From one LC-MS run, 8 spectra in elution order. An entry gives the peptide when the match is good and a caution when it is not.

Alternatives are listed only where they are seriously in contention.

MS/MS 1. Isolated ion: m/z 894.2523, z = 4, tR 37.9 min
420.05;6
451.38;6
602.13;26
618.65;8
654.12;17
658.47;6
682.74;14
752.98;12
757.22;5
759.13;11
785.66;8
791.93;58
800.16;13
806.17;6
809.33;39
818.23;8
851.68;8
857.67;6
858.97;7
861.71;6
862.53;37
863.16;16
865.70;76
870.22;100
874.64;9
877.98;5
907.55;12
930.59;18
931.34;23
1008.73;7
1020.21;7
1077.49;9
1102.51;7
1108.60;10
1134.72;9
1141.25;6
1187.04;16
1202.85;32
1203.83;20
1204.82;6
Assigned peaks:
y1 +K[TMTpro]: 451.38
y5: 907.55
y8 +PPT: 1202.85
y8++: 602.13
y11++ +PQK[TMTpro]: 930.59
y15++: 1134.72
b2++ +[TMTpro]-TK[TMTpro]: 420.05
b6++: 618.65
b7++ +A: 654.12
b8++ +G: 682.74
b14++: 1187.04
b14+++: 791.93
b11-H3PO4++: 809.33
b12-H3PO4++: 857.67
b14-H3PO4+++: 759.13
precursor-H3PO4++++: 870.22
y8 isotope: 1203.83
Best candidate: [TMTpro]-TK[TMTpro]PTQAAGPSS[Phospho]PQK[TMTpro]PPTPEETK[TMTpro]
Est. probability: 75%
Next best: [TMTpro]-TK[TMTpro]PTQAAGPS[Phospho]SPQK[TMTpro]PPTPEETK[TMTpro] 15%
These differ only in where the modification sits.

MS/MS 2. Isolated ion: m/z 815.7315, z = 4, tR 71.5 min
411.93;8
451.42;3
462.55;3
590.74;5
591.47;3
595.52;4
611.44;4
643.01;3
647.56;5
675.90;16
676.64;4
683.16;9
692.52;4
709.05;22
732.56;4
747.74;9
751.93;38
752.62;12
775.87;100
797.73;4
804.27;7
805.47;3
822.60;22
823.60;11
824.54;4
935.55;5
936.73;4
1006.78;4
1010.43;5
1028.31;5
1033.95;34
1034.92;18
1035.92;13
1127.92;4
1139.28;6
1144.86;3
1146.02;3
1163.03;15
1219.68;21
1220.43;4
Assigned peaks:
y1 +K[TMTpro]: 451.42
y2 +C[Carbamidomethyl]: 611.44
y4 +PN: 822.60
y4++: 411.93
y5 +I: 935.55
y6 +A: 1006.78
b3++ +[TMTpro]-K[TMTpro]GE: 462.55
b6++ +QEL: 647.56
b7++ +A: 683.16
b8++ +E: 747.74
b10+++ +VK[TMTpro]: 675.90
b11+++ +V: 709.05
b12+++ +E: 751.93
b13++ +A: 1163.03
b13+++: 775.87
b14++ +I: 1219.68
y4 isotope: 823.60
y5 isotope: 936.73
Best candidate: [TMTpro]-K[TMTpro]GEQELAEVK[TMTpro]VEAIPNC[Carbamidomethyl]K[TMTpro] at M+1
Est. probability: 95%
Next best: [TMTpro]-K[TMTpro]GEQ[Deamidated]ELAEVK[TMTpro]VEAIPNC[Carbamidomethyl]K[TMTpro] 5%
Deamidation and a 13C precursor both add about 1 Da.
Modified residues: a TMTpro tag on the N-terminus, a TMTpro tag on K1, a TMTpro tag on K10, carbamidomethylation on C17 and a TMTpro tag on K18
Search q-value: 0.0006

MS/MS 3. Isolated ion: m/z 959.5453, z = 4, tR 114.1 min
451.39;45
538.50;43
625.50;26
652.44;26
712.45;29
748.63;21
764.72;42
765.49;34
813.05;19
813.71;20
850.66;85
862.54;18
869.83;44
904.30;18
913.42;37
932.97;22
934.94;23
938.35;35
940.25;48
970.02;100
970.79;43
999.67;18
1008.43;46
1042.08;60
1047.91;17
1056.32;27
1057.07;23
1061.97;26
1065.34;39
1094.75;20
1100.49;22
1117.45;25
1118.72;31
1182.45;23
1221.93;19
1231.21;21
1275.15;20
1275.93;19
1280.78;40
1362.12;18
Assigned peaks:
y1 +K[TMTpro]: 451.39
y2 +S: 538.50
y3 +S: 625.50
y4 +S: 712.45
y7 +DAT: 999.67
b2 +[TMTpro]-K[TMTpro]L: 850.66
b8++: 764.72
b9++ +P: 813.05
b10++ +L: 869.83
b11++ +S: 913.42
b14++ +LPS: 1061.97
b16++ +LQ: 1182.45
b18++ +NA: 1275.15
b20++ +SS: 1362.12
y8-H2O: 1094.75
Best candidate: [TMTpro]-K[TMTpro]LPEPEPQPLSLPSLQNASSLDATSSSK[TMTpro] at M+1
Est. probability: 90%
Next best: [TMTpro]-K[TMTpro]LPEPEPQ[Deamidated]PLSLPSLQNASSLDATSSSK[TMTpro] 5%
Deamidation and a 13C precursor both add about 1 Da.
Modified residues: a TMTpro tag on the N-terminus, a TMTpro tag on K1 and a TMTpro tag on K28
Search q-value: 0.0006

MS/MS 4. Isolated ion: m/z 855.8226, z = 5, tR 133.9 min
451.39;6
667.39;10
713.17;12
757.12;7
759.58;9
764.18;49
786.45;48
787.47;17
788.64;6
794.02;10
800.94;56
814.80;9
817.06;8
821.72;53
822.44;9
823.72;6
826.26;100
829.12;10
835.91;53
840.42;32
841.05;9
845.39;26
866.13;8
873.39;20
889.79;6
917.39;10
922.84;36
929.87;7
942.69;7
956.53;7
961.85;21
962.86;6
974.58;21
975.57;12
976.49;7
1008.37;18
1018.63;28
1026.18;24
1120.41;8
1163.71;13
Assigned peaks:
y6: 786.45
y7 +M: 917.39
y8 +G: 974.58
y15++: 840.42
b12++: 845.39
b17+++: 759.58
b20+++ +GFD: 866.13
b21+++ +A: 889.79
b22+++ +V: 922.84
b29+++: 1163.71
y6 isotope: 787.47
y8 isotope: 975.57
Best candidate: [TMTpro]-ERPEISPPSDFEHTIHVGFDAVTGEFTGMPEQWAR at M+1
Est. probability: 90%
Modified residues: a TMTpro tag on the N-terminus
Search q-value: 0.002

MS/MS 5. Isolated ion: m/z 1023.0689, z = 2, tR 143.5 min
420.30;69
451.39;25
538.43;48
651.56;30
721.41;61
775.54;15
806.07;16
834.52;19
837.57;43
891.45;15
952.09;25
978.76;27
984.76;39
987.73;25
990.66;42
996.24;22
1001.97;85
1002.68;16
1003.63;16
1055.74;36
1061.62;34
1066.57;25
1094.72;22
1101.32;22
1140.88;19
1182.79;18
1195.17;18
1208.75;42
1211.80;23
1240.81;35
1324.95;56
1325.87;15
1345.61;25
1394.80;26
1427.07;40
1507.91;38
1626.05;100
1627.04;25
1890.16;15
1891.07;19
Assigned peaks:
y1 +K[TMTpro]: 451.39
y2 +S: 538.43
y3 +I: 651.56
y4 +W: 837.57
y5 +F: 984.76
y6 +A: 1055.74
y8 +GV: 1211.80
y9 +L: 1324.95
y12 +GED: 1626.05
b1 +[TMTpro]-N[Deamidated]: 420.30
b4 +GED: 721.41
b5 +L: 834.52
b6 +G: 891.45
b7 +V: 990.66
b8 +A: 1061.62
b9 +F: 1208.75
b10 +W: 1394.80
b11 +I: 1507.91
y9 isotope: 1325.87
y12 isotope: 1627.04
Best candidate: [TMTpro]-N[Deamidated]GEDLGVAFWISK[TMTpro]
Est. probability: 98%
Modified residues: a TMTpro tag on the N-terminus, deamidation on N1 and a TMTpro tag on K13
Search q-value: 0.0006

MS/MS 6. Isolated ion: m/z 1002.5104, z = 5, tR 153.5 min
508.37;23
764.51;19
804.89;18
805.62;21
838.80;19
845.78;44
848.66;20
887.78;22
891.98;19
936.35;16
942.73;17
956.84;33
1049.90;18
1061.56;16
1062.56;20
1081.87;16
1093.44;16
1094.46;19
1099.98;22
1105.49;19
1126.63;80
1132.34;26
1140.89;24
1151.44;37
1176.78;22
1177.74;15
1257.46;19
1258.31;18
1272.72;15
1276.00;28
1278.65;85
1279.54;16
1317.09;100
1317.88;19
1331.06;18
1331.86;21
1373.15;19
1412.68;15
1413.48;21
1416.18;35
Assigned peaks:
y2 +GK[TMTpro]: 508.37
y4 +QQ: 764.51
y7 +PAE: 1061.56
y8 +D: 1176.78
y9++ +K[TMTpro]: 804.89
y10++ +S: 848.66
y11++ +S: 891.98
y12++ +E: 956.84
y13++ +W: 1049.90
y20+++: 1081.87
b16++: 1257.46
b17++ +F: 1331.06
b18++ +Y: 1412.68
y8 isotope: 1177.74
Best candidate: [TMTpro]-M[Oxidation]FFDALYDEDVVK[TMTpro]EDAFYSWESSK[TMTpro]DPAEQQGK[TMTpro] at M+1
Est. probability: 80%
Next best: [TMTpro]-MFFDALYDEDVVK[TMTpro]EDAFYSW[Oxidation]ESSK[TMTpro]DPAEQQGK[TMTpro] at M+1 5%
These differ only in where the modification sits.

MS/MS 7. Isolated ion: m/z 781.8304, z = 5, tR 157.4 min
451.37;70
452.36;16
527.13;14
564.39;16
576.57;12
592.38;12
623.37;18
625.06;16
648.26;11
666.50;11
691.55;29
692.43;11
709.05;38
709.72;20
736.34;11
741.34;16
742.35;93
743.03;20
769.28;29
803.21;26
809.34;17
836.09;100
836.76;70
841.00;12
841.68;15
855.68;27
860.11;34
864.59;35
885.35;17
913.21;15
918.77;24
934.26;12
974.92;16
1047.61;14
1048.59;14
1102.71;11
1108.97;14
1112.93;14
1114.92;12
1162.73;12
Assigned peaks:
y1 +K[TMTpro]: 451.37
y2 +L: 564.39
y7++: 576.57
y12++: 841.00
b11++: 934.26
b14++ +EEV: 1112.93
y9++ or y4-NH3: 691.55
y1 isotope: 452.36
Best candidate: [TMTpro]-MLLADQGQSWK[TMTpro]EEVVTVETWQEGSLK[TMTpro] at M+1
Est. probability: 75%

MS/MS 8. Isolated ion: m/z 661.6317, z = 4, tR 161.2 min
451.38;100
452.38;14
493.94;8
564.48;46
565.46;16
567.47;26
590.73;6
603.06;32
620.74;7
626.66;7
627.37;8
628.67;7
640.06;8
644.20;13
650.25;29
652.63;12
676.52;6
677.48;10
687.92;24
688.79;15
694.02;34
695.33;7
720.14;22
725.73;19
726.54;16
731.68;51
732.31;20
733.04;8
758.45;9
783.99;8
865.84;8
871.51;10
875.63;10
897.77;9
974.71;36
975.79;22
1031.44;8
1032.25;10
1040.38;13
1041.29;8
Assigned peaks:
y1 +K[TMTpro]: 451.38
y2 +I: 564.48
y3 +L: 677.48
y10++: 720.14
b5: 875.63
b8++ +EEA: 603.06
b9++ +F: 676.52
b11++ +NT: 783.99
b13++ +QV: 897.77
b15-H2O++: 974.71
y1 isotope: 452.38
y2 isotope: 565.46
Best candidate: [TMTpro]-IENLTEEAFNTQVTALIK[TMTpro] at M+1
Est. probability: 90%
Modified residues: a TMTpro tag on the N-terminus and a TMTpro tag on K18
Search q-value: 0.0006

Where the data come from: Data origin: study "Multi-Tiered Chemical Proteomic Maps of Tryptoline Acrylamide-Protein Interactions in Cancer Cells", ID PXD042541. This sample is of Homo sapiens origin. The study maps protein targets of stereochemically defined, alkyne-tagged tryptoline acrylamide electrophiles (stereoprobes) in human cancer cells. It combines protein-directed and cysteine-directed activity-based protein profiling of compound-treated cells. Each run appears to combine several compound treatments in one multiplexed sample. Human cancer cells treated with alkynylated stereoprobes; labelled proteins enriched and analysed by multiplexed chemoproteomic LC-MS/MS on Orbitrap Fusion/Eclipse. Conditions of this sample: strain: Ramos; material: cells. Enzyme used for proteolysis: trypsin. Peptide fragmentation: CID. Fragments were measured at unit resolution, so match them within 0.5 m/z.